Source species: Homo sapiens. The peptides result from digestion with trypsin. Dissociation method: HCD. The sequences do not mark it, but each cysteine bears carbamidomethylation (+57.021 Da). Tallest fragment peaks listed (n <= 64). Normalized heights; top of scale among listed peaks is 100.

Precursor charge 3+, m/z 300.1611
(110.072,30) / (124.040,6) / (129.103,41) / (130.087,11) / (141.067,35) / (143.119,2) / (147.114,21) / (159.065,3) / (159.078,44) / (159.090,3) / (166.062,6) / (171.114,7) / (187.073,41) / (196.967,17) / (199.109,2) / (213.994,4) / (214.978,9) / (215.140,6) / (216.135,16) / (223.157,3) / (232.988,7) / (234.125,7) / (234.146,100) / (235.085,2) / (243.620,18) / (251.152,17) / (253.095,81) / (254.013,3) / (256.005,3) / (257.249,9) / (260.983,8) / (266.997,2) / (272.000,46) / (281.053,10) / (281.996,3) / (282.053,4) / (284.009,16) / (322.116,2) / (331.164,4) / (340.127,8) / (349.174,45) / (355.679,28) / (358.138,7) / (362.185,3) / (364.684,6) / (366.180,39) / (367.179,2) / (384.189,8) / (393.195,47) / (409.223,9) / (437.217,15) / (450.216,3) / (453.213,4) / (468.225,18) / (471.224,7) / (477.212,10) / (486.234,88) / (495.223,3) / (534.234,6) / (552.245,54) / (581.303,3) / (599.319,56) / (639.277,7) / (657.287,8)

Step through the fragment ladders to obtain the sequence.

From precursor m/z 300.1611 and charge 3+, the neutral mass comes to 897.461 Da.

Here is the y series, read from the C-terminus and starting from water plus a proton (19.018):
y1 147.114: +128.096 = K
y2 234.146: +87.032 = S
y3 349.174: +115.028 = D
y4 486.234: +137.060 = H
y5 599.319: +113.085 = L/I
Subtracting the last y ion from MH+: 299.15 = a gap that could be L/I + W

From these steps alone: [299.15]LHDSK. Read L as L or I.

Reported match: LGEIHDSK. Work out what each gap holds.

Gap 299.15 -> LGE (299.148)
Calculated mass 897.456 Da; observed 897.461 Da.

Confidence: near certain
Fragment assignments: y1+ 147.114, y2+ 234.146, y3+ 349.174, y4+ 486.234, y4++ 243.620, y5+ 599.319, y6++ 364.684, y7++ 393.195, b2+ 171.114, y1-H2O+ 129.103, y1-NH3+ 130.087, y2-H2O+ 216.135, y3-H2O+ 331.164, y4-H2O+ 468.225, y5-H2O+ 581.303, y6-H2O++ 355.679, y7-H2O++ 384.189, a2+ 143.119, int GE-CO 159.078, int GE 187.073, int IH-CO 223.157, int IH 251.152, int HD 253.095, int HDS-H2O 322.116, int HDS 340.127, int IHD 366.180, int GEIH 437.217, int IHDS 453.213, int EIHD 495.223, imm(H) 110.072